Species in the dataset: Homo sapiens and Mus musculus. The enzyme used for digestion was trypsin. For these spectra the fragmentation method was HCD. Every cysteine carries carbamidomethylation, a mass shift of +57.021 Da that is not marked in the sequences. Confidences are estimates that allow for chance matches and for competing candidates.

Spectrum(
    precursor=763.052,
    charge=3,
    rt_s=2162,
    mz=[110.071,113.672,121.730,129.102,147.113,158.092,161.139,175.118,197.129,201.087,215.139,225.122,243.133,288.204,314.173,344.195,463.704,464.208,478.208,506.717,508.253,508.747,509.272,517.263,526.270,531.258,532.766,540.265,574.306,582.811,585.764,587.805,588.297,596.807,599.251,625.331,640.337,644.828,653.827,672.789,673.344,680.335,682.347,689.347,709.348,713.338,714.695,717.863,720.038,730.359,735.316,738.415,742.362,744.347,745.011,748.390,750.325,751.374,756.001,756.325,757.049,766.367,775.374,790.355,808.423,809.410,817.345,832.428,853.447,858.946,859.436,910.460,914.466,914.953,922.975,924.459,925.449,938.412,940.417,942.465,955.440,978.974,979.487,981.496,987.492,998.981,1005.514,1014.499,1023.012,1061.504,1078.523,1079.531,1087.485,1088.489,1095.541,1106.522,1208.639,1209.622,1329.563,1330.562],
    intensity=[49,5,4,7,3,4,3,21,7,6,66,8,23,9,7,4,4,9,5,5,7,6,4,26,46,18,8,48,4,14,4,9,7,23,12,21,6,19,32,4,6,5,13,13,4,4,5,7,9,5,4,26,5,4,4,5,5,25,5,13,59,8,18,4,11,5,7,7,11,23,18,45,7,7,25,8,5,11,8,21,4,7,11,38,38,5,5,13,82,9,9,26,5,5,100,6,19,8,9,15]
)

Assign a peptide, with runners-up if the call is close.
ELAEQTRNHLNAGDITYSVR, probability 0.99

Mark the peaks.
y10 1095.541, y18^2 1023.012, a2 215.139, precursor-H2O^3 757.049, Imm-H 110.071, b9^2 540.265, y8 910.460, y9 981.496, y17^2 987.492, b11^2 653.827, b9 1079.531, y6 738.415, y16^2 922.975, y15^2 858.946, b2 243.133, b10^2 596.807, y1 175.118, b8 942.465, y5 625.331, b11-H2O^2 644.828, y11 1208.639, b9-H2O^2 531.258, b14^2 775.374, y18-NH3^2 1014.499, y18^3 682.347, b12^2 689.347, y14^2 808.423, y7 853.447, y19^3 720.038, b10-H2O^2 587.805, b9-H2O 1061.504, y10-NH3 1078.523, b8-H2O 924.459, b2-H2O 225.122, b14-H2O^2 766.367, y16-NH3^2 914.466, b3 314.173, b10-NH3^2 588.297, b13^2 717.863, y17-NH3^2 978.974, int AE 201.087, y12^2 673.344, b18-NH3^2 998.981, b12-H2O^2 680.335, b8-NH3 925.449, y13^2 730.359, y3-NH3 344.195, b17-NH3^2 955.440, b13-NH3^2 709.348, y1-NH3 158.092